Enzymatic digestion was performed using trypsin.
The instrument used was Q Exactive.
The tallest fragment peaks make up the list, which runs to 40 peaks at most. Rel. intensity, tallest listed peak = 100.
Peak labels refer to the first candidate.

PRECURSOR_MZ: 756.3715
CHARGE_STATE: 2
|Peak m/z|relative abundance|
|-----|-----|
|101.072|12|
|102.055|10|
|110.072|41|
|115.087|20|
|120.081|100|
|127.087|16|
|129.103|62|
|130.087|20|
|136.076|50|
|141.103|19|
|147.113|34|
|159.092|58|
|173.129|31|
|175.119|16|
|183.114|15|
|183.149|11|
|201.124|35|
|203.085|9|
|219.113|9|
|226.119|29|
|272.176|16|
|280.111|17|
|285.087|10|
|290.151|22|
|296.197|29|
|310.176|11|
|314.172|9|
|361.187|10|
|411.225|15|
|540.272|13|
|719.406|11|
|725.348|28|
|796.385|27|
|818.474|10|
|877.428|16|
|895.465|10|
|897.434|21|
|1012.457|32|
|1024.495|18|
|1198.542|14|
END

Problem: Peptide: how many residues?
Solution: It has 13 residues.

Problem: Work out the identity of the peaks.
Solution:
m/z 147.11: y1
m/z 310.18: y2
m/z 411.23: y3
m/z 540.27: y4
m/z 725.35: y6
m/z 796.39: y7
m/z 897.43: y8
m/z 1012.46: y9
m/z 1198.54: y10
m/z 201.12: b2
m/z 129.10: y1-H2O
m/z 130.09: y1-NH3
m/z 183.11: b2-H2O
m/z 296.20: b3-H2O
m/z 173.13: a2
m/z 101.07: imm Q
m/z 102.06: imm E
m/z 136.08: imm Y
m/z 159.09: imm W

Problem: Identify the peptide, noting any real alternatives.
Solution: LSLWDTAGQETYK (secure, 99%)

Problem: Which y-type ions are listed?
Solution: y1, y2, y3, y4, y6, y7, y8, y9 and y10.

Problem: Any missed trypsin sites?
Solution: There are none.

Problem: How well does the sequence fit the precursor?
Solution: The deviation from the calculated m/z of 756.3725 is -1.3 ppm.

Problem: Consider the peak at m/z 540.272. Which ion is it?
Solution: The annotation at m/z 540.272 is y4, which stands for the last 4 residues (ETYK), charge 1+.